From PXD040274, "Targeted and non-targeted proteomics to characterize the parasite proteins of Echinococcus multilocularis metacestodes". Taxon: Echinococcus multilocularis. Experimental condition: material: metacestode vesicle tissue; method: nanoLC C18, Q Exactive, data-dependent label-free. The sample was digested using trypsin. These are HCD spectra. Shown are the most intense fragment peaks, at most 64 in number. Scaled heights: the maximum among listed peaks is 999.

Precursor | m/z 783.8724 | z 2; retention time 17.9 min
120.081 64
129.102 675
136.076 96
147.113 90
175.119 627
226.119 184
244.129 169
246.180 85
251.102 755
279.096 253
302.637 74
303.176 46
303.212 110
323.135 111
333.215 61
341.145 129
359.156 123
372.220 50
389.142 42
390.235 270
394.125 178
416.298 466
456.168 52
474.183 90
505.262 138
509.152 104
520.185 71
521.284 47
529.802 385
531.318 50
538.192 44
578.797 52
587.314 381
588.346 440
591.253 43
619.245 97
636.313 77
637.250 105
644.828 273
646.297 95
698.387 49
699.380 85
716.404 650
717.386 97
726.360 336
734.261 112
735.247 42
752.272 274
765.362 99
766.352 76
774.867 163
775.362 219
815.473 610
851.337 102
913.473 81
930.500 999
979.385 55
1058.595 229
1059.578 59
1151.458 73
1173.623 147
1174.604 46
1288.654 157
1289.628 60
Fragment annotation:
175.119  y(1)
303.212  y(2)
416.298  y(3)
588.346  y(5)
716.404  y(6)
815.473  y(7)
930.500  y(8)
1058.595  y(9)
529.802  y(9)++
1173.623  y(10)
587.314  y(10)++
1288.654  y(11)
644.828  y(11)++
726.360  y(12)++
279.096  b(2)
394.125  b(3)
509.152  b(4)
637.250  b(5)
752.272  b(6)
851.337  b(7)
1151.458  b(10)
699.380  y(6)-NH3
913.473  y(8)-NH3
521.284  y(9)-NH3++
578.797  y(10)-NH3++
636.313  y(11)-NH3++
734.261  b(6)-H2O
735.247  b(6)-NH3
251.102  a(2)
774.867  p-H2O++
775.362  p-NH3++
244.129  internal DK
359.156  internal DDK
474.183  internal DDKD
136.076  imm Y
Proposed peptide: DYDDKDVQGDIKR
P(correct): 99%
Mods: none
Elemental formula: C65H103N19O26
Theoretical neutral mass: 1565.7322 Da
Precursor error: -1.2 ppm
Observed mass: 1565.730 Da
Order not fixed by the main ion series: G9-D10